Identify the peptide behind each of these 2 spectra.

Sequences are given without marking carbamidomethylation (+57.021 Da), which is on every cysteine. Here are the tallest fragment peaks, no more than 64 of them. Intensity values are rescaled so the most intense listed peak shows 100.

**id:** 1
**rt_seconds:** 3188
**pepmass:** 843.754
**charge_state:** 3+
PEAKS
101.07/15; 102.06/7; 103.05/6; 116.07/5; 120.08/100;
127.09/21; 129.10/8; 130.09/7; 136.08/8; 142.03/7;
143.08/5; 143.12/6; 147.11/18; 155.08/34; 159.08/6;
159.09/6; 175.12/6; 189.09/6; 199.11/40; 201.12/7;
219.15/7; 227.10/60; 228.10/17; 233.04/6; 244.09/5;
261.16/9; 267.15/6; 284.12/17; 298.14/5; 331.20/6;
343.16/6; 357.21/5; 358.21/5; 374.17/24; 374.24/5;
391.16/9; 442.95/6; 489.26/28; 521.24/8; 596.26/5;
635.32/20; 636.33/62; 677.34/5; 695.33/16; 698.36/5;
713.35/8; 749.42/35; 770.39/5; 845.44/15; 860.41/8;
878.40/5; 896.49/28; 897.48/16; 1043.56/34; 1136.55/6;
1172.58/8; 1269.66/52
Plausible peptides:
1. STGIGDTVFVGPEPEFFIFDQVK	0.90
Ion assignments: 101.07 imm. Q, 102.06 imm. E, 120.08 imm. F, 127.09 int GP-28, 129.10 y1-18, 130.09 y1-17, 147.11 y1, 155.08 int GP, 159.08 int TG, 189.09 b2, 199.11 int PE-28, 201.12 int TV, 227.10 int PE, 228.10 b3-18, 244.09 int DQ, 261.16 int FI, 284.12 int GPE, 343.16 int DQV, 357.21 y3-17, 374.17 int PEF, 374.24 y3, 391.16 int FDQ, 489.26 y4, 521.24 int PEFF, 635.32 y10^2+, 636.33 y5, 713.35 b8-18, 749.42 y6, 860.41 b9-18, 896.49 y7, 1043.56 y8, 1172.58 y9, 1269.66 y10

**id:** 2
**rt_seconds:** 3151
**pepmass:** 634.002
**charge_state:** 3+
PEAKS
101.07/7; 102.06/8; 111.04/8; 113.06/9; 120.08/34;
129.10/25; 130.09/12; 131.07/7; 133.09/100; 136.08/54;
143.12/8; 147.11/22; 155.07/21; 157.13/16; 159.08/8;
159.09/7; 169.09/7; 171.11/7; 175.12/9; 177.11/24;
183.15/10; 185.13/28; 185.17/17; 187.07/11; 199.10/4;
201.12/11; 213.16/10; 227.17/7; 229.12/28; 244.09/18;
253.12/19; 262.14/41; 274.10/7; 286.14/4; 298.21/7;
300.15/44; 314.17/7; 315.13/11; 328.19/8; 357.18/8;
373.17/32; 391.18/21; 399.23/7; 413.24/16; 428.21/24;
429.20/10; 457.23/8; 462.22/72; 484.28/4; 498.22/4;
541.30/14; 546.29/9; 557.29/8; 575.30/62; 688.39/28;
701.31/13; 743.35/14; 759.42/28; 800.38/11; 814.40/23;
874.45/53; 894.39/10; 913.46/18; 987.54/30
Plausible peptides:
1. IADQISDAVLDAIIAEDK	0.99
Ion assignments: 101.07 imm. Q, 102.06 imm. E, 129.10 y1-18, 130.09 y1-17, 143.12 int AV-28, 147.11 y1, 157.13 a2, 159.08 int AD-28, 171.11 int AV, 185.13 b2, 185.17 int VL-28, 187.07 int AD, 201.12 int IS, 213.16 int VL, 227.17 int II, 229.12 int LD, 244.09 int DQ, 262.14 y2, 274.10 int SDA, 286.14 int DAV, 298.21 int AII, 300.15 b3, 314.17 int IAE, 315.13 int ADQ, 328.19 int VLD, 357.18 int DQI, 373.17 y3-18, 391.18 y3, 399.23 int DAVL, 413.24 int LDAI, 428.21 b4, 429.20 int IAED, 462.22 y4, 541.30 b5, 557.29 y5-18, 575.30 y5, 688.39 y6, 743.35 b7, 759.42 y7, 814.40 b8, 874.45 y8, 913.46 b9, 987.54 y9

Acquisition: The proteins had been digested by trypsin. Acquisition details: instrument Q Exactive, fragmentation HCD.